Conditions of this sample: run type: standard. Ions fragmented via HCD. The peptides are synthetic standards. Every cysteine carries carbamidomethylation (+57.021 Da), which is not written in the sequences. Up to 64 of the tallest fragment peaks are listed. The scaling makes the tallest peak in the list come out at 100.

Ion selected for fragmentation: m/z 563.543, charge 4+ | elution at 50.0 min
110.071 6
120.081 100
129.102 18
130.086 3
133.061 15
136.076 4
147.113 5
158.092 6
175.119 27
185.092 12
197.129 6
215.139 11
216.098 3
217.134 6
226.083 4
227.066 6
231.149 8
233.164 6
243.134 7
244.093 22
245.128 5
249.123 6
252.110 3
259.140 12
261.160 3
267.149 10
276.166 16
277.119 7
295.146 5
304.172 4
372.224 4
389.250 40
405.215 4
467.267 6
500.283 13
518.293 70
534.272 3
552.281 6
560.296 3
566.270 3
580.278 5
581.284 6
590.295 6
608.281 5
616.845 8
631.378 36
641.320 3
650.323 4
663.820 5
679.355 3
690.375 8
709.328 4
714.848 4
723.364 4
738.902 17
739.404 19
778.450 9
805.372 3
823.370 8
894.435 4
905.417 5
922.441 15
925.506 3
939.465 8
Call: DQINHTNVKEFFFLELTR
Confidence: firm
Not ruled out: none
Modifications: none | Chemical formula: C103H155N27O30 | Theoretical neutral mass: 2250.1433 Da | Intensity explained: 73% | Bond coverage: 13 of 17 | Measured neutral mass: 2250.143 Da
Identified fragments: 110.07 (imm H), 120.08 (imm F), 158.09 (y1-NH3), 175.12 (y1), 197.13 (int. LT-H2O), 215.14 (int. LT), 216.10 (a2), 226.08 (b2-H2O), 227.07 (b2-NH3), 233.16 (int. FL-CO), 243.13 (int. LE), 244.09 (b2), 249.12 (int. EF-CO), 252.11 (int. NH), 259.14 (y2-NH3), 261.16 (int. FL), 267.15 (int. FF-CO), 276.17 (y2), 277.12 (int. EF), 295.15 (int. FF), 372.22 (y3-NH3), 389.25 (y3), 405.22 (int. KEF), 500.28 (y4-H2O), 518.29 (y4), 552.28 (int. KEFF), 581.28 (b10-H2O++), 590.30 (b10++), 608.28 (b5), 631.38 (y5), 663.82 (b11++), 709.33 (b6), 778.45 (y6), 823.37 (b7), 905.42 (b8-NH3), 922.44 (b8), 925.51 (y7)